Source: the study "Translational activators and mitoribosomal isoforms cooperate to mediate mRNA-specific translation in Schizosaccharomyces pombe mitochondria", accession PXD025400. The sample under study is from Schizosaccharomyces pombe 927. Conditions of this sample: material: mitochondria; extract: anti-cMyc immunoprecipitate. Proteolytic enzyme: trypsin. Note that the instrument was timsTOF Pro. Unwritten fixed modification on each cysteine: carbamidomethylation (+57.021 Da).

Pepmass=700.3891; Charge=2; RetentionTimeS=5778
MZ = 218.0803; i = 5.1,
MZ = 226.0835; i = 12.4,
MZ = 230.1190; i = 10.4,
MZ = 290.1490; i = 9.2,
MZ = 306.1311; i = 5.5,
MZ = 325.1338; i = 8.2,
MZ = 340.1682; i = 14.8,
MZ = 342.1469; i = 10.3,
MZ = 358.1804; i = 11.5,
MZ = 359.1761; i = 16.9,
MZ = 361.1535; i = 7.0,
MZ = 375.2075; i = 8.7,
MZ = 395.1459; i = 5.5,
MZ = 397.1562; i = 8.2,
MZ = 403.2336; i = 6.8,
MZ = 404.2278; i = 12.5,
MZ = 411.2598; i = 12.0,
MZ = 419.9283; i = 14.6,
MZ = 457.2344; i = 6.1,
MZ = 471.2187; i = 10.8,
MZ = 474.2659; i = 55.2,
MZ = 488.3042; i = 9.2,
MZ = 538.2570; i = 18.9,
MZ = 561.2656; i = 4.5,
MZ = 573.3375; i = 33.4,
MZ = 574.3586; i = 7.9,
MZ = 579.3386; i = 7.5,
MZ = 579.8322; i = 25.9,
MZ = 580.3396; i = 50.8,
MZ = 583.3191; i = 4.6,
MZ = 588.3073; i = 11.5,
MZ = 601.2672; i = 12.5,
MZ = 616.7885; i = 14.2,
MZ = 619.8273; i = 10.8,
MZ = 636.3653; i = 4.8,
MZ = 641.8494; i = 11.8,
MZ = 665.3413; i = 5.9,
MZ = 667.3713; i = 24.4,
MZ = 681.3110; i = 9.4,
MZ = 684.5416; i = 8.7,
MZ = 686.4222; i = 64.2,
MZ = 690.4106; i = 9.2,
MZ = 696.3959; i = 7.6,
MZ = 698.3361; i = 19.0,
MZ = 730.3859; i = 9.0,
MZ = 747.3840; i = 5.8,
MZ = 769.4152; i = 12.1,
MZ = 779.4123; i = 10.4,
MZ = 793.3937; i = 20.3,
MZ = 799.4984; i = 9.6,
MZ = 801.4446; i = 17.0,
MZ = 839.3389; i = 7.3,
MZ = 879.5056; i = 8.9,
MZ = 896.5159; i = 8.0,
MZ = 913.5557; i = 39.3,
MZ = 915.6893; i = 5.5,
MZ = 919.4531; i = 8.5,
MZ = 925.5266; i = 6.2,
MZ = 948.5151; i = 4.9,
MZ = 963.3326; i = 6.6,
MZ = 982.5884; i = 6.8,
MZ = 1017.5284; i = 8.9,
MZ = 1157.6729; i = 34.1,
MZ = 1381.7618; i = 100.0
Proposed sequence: QNPFNLLVALDR 99%
Chemical formula: C63H102N18O18 | Calculated mass: 1398.7619 Da | Explained intensity: 33% | Backbone bonds with an ion: 10 of 11 | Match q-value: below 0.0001 | From protein: Alpha-glucosidase (agl1, Q9C0Y4) | Species: Schizosaccharomyces pombe
Fragment matches: 226.0835 = b2-NH3, 290.1490 = y2, 340.1682 = b3, 403.2336 = y3, 457.2344 = y4-NH3, 474.2659 = y4, 573.3375 = y5, 579.3386 = y10++, 601.2672 = b5, 636.3653 = y11++, 686.4222 = y6, 799.4984 = y7, 896.5159 = y8-NH3, 913.5557 = y8, 1157.6729 = y10